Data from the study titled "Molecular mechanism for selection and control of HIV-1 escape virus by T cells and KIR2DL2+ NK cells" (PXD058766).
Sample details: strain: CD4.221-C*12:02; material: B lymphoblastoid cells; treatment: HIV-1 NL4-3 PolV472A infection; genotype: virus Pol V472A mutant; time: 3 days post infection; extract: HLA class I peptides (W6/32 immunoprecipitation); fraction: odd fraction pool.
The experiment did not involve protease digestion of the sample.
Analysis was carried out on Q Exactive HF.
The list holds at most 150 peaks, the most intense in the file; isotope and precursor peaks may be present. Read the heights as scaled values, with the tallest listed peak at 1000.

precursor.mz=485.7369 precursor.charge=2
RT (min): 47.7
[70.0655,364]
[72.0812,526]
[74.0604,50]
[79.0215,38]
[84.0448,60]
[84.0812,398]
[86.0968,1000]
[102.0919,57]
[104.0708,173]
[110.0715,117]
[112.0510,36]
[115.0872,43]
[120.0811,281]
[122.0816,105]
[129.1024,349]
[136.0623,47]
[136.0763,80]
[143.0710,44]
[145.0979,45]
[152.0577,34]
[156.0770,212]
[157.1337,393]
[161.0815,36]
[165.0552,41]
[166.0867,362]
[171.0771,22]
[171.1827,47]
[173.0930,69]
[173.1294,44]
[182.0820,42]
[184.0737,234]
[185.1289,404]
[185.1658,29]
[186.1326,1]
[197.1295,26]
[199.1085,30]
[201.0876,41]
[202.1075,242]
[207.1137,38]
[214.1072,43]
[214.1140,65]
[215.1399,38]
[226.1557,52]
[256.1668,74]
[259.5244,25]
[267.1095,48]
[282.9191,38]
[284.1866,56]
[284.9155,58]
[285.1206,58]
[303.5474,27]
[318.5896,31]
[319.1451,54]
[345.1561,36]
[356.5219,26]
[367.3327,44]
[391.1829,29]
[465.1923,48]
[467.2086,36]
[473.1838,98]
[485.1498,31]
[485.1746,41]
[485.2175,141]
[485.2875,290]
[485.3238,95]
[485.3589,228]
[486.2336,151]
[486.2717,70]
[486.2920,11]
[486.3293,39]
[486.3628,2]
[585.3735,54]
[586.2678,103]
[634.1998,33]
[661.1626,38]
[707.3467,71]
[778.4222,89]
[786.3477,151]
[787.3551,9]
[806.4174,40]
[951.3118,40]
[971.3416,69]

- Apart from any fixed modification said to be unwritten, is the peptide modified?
  No, none.

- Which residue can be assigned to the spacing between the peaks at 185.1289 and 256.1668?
  The interval measures 71.0379 and matches alanine (A), residue mass 71.0371.

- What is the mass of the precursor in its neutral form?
  By the relation M = (m/z − 1.00728) × 2, M is 969.459 Da.

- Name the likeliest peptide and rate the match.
  1. LAAELGMEH, 99%

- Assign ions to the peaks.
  [(86.0968, "imm. L/I"), (185.1289, "b2"), (157.1337, "a2"), (156.0770, "y1"), (786.3477, "y7"), (110.0715, "imm. H"), (586.2678, "y5"), (473.1838, "y4"), (256.1668, "b3"), (84.0448, "imm. E-H2O"), (285.1206, "y2"), (267.1095, "y2-H2O"), (787.3551, "y7 isotope"), (186.1326, "b2 isotope")]

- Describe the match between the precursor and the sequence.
  The theoretical value, m/z 485.7368, yields a relative error of +0.3 ppm.